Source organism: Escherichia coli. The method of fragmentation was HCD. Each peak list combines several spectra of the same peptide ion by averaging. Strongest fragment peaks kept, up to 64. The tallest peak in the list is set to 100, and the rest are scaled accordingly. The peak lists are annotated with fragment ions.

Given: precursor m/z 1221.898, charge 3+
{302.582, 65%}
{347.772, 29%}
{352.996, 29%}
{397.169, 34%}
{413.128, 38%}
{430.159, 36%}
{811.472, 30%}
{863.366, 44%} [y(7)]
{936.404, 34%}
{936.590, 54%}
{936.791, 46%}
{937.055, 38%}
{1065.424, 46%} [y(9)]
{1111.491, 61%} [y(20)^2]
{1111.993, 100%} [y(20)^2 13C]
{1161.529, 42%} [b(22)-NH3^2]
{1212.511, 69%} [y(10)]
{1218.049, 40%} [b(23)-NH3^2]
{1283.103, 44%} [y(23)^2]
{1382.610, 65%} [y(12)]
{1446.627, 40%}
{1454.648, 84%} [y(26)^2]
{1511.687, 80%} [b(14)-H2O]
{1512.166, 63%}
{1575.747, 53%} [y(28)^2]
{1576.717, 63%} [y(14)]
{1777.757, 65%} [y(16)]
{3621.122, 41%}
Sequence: VLN[+0.9840]GEEINNDMLVSMLLNSGHGIFSDNDEQETK
Probability: 0.80